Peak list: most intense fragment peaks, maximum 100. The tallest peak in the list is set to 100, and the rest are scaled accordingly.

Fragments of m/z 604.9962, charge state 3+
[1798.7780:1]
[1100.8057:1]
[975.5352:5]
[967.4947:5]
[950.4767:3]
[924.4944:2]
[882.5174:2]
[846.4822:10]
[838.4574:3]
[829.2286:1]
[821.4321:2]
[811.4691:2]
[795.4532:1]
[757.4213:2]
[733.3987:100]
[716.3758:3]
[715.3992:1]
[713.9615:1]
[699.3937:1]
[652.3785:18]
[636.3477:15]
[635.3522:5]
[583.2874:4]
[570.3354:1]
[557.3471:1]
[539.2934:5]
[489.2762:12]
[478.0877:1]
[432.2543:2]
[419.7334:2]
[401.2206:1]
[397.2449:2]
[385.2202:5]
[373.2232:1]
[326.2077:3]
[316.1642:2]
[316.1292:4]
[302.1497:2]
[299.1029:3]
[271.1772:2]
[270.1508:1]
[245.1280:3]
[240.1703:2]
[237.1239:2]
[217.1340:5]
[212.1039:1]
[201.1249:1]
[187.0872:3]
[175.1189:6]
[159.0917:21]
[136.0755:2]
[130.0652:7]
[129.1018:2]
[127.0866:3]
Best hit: [+43.0058]-VKNPGLWELPFGVSAR 65%; VK[+43.0058]NPGLWELPFGVSAR 25%
From protein: NADH-quinone oxidoreductase subunit F (nuoF, Q9I0J7)
Location: 266-281
Taxon: Pseudomonas aeruginosa
Measured neutral mass: 1811.967 Da
Ions assigned, taking the likeliest candidate:
| m/z | ion |
|---|---|
| 733.3987 | y7 |
| 159.0917 | imm W |
| 652.3785 | b6 |
| 636.3477 | y6 |
| 489.2762 | y5 |
| 846.4822 | y8 |
| 175.1189 | y1 |
| 539.2934 | b5 |
| 217.1340 | int(PF-CO) |
| 385.2202 | b3 |
| 975.5352 | y9 |
| 635.3522 | b6-NH3 |
| 967.4947 | b8 |
| 316.1292 | int(WE) |
| 583.2874 | int(PGLWE) |
| 127.0866 | b2-H2O++ |
| 950.4767 | b8-NH3 |
| 245.1280 | int(PF) |
| 838.4574 | b7 |
| 716.3758 | y7-NH3 |
| 432.2543 | y4 |
| 419.7334 | b7++ |
| 316.1642 | y3-NH3 |
| 271.1772 | b2 |
| 302.1497 | int(PFG) |
| 821.4321 | b7-NH3 |
| 401.2206 | int(PFGV) |
| 212.1039 | int(NP) |
| 270.1508 | b5++ |

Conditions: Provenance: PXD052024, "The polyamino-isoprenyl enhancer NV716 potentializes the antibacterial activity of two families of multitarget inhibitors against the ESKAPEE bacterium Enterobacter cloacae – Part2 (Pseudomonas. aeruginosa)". Organism of origin: Pseudomonas aeruginosa BWHPSA046. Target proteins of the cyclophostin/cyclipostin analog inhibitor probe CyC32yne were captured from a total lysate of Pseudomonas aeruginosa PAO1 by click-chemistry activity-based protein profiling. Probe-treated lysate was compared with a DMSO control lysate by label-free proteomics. Experimental condition: strain: PAO1; material: total cell lysate; extract: streptavidin enrichment of desthiobiotin-clicked proteins. Digestion was done with trypsin. Run on Q Exactive Plus. The peak lists were processed by MaxQuant, which moves fragments of known charge to their 1+ m/z.